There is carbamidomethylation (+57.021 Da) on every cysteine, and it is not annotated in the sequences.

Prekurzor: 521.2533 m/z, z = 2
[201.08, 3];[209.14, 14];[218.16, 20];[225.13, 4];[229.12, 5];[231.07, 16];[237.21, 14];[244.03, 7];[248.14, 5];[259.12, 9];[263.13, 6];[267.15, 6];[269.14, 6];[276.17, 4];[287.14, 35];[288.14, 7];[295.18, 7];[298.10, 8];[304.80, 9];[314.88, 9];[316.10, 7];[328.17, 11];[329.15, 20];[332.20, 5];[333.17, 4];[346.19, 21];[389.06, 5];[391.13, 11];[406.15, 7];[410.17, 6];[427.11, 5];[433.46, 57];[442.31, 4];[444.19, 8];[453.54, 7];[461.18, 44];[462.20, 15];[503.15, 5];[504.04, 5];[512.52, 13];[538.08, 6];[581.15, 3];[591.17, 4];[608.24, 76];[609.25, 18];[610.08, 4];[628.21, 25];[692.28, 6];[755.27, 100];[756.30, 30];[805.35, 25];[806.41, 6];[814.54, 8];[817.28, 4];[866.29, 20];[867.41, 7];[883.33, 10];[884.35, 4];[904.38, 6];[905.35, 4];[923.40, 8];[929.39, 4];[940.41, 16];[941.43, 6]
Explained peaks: y2-NH3 (201.08), y2 (218.16), y4^2 (231.07), a3 (259.12), b3-H2O (269.14), b3 (287.14), y5^2 (304.80), y3-H2O (328.17), y3-NH3 (329.15), y3 (346.19), a4 (406.15), y7^2 (442.31), y4-NH3 (444.19), y4 (461.18), y4 13C (462.20), prec-H2O^2 (512.52), b5 (581.15), y5-NH3 (591.17), y5 (608.24), y5 13C (609.25), y6 (755.27), y6 13C (756.30), y7-NH3 (866.29), y7 (883.33), y7 13C (884.35), y8-NH3 (923.40), y8 (940.41), y8 13C (941.43)
Peptide call: TGQFFDQAK - 0.99
PTMs: none
Formula: C47H68N12O15
Calculated monoisotopic mass: 1040.4927 Da
Precursor error: -0.6 ppm
Matched intensity: 63%
Bonds covered: 7 of 8
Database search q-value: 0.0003
From protein: N-acetyl-S-alkylcysteine sulfoxide monooxygenase (cmoJ, O34974)
Species: Bacillus subtilis
Residues the ladder does not order: A8-K9

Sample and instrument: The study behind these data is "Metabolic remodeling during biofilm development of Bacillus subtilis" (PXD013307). The specimen is from Bacillus subtilis subsp. subtilis NCIB 3610 = ATCC 6051 = DSM 10. Conditions of this sample: strain: NCIB 3610; material: pellicle biofilm cells; time: 28 h. Protease used: trypsin. Dissociation method: HCD. MS2 resolution: low (0.5 m/z tolerance).